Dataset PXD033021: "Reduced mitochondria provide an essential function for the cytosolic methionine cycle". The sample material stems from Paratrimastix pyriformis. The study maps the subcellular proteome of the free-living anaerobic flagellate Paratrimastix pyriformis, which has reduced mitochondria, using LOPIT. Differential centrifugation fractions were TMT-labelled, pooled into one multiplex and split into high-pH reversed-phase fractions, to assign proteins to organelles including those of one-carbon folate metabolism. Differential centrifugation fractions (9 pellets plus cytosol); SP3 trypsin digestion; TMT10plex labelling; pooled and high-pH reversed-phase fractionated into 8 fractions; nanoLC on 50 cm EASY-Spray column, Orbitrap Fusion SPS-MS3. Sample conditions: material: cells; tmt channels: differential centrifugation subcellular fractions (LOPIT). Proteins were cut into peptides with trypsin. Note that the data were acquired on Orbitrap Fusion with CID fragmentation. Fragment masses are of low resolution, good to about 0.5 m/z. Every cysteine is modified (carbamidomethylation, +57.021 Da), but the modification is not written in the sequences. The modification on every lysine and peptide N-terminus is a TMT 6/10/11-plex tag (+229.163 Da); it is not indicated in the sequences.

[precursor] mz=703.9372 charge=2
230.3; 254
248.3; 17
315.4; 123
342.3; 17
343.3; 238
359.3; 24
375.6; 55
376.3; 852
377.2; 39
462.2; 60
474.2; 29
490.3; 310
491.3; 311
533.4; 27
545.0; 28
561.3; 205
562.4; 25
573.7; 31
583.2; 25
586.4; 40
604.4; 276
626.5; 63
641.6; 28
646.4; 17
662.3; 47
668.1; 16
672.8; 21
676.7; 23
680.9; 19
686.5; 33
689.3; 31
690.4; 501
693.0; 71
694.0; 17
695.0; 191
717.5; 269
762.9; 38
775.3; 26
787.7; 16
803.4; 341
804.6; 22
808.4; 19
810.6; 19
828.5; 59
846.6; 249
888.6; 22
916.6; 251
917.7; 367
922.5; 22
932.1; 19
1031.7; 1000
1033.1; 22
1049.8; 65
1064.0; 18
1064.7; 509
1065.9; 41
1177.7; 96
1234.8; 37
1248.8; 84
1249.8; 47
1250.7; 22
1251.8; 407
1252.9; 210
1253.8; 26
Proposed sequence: LFAELIDK
Confidence in the match: firm
Calculated mass: 1405.8586 Da; Error: +0.9 ppm; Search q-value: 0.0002; From protein: Narbonolide/10-deoxymethynolide synthase PikA1 (PAPYR_8948, A0ABQ8U9J5); Protein positions: 4568-4575; Organism: Paratrimastix pyriformis; Residues whose order the peaks leave open: none
Ion assignments:
315.4	a1
343.3	b1
376.3	y1
377.2	y1 isotope
462.2	a2
474.2	y2-NH3
490.3	b2
491.3	y2
533.4	a3
561.3	b3
562.4	b3 isotope
586.4	y3-H2O
604.4	y3
662.3	a4
690.4	b4
695.0	precursor-H2O++
717.5	y4
803.4	b5
804.6	b5 isotope
828.5	y5-H2O
846.6	y5
888.6	a6
916.6	b6
917.7	y6
1031.7	b7
1064.7	y7